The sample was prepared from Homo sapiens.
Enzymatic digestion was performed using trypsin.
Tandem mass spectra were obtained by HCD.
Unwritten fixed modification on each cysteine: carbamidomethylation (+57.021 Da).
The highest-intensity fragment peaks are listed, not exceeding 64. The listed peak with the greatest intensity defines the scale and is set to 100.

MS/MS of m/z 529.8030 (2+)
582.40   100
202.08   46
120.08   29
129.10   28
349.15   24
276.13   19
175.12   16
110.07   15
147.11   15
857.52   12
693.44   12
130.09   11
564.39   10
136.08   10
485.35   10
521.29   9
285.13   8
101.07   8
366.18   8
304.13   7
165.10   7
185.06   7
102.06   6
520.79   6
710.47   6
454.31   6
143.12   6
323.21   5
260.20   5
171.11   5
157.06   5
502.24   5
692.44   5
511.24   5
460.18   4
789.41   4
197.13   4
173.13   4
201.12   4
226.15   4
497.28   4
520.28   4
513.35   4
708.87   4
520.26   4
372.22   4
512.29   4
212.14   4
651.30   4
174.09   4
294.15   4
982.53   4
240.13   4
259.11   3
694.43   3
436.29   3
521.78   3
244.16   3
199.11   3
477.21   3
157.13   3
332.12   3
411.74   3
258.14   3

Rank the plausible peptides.
1. SNFQPPKLK (99%)

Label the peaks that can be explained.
{"y1": 147.11, "y2": 260.20, "y4": 485.35, "y5": 582.40, "y7": 857.52, "b2": 202.08, "b3": 349.15, "b4": 477.21, "y1-H2O": 129.10, "y1-NH3": 130.09, "y6-NH3": 693.44, "b2-NH3": 185.06, "b3-NH3": 332.12, "b4-NH3": 460.18, "a2": 174.09, "p-NH3++": 521.29, "int PK": 226.15, "int FQ": 276.13, "int PPK": 323.21, "Q immonium": 101.07, "F immonium": 120.08}

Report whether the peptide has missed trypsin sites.
1; cleavage was missed after K7.

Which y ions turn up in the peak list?
y1, y2, y4, y5 and y7.